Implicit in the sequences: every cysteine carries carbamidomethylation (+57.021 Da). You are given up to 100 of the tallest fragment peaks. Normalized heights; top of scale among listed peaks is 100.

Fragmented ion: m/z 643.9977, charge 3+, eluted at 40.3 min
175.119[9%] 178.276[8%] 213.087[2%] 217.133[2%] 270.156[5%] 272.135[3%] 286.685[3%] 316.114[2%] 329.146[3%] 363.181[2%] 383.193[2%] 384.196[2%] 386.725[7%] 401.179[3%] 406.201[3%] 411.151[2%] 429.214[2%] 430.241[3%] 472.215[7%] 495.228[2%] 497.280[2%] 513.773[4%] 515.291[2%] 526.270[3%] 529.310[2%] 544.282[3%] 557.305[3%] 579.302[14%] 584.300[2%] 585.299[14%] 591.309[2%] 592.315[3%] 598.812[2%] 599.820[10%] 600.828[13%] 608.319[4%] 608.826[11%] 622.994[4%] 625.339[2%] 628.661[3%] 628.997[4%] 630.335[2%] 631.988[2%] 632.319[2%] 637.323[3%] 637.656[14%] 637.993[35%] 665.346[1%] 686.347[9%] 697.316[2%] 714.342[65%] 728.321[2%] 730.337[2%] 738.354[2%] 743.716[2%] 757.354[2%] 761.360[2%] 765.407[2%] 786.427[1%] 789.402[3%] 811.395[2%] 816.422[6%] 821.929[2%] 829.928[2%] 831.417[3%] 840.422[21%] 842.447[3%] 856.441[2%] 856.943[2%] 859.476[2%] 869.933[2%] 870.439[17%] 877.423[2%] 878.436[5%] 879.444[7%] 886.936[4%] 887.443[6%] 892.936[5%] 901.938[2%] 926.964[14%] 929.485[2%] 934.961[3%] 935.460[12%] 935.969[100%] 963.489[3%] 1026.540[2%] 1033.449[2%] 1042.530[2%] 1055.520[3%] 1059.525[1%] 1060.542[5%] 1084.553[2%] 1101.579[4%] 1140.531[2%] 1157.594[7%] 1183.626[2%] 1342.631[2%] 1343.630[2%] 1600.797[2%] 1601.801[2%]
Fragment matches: 714.34 b6; 637.99 parent-H2O+++; 585.30 b5; 608.83 y10++; 599.82 y10-H2O++; 686.35 a6; 175.12 y1; 472.22 b4; 386.73 y6++; 887.44 y15++; 878.44 b15++; 1101.58 y9-H2O; 401.18 b3; 430.24 y7++; 842.45 y7-NH3; 406.20 b7++; 286.69 y4++; 329.15 AEQ internal; 272.14 b2; 557.31 a5; 1140.53 b10-H2O; 697.32 b6-NH3; 765.41 y13++; 811.40 b7; 829.93 y14++; 859.48 y7; 316.11 DEA internal
Sequence: RDEAIEPP[+15.9949]FSAEQLRR
Probability: 75%
Measured neutral mass: 1928.971 Da

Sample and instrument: The sample was sourced from Saccharomyces cerevisiae. The sample: run type: fraction series; material: purified MCM2-7 double hexamer-Sld3/Sld7 protein complex; treatment: BS3 crosslinking; dose: 5 mM BS3; extract: tryptic peptides, size exclusion enriched crosslinked peptides; fraction: SEC fraction 10. The proteins were cleaved with trypsin. The data come from Orbitrap Fusion Lumos.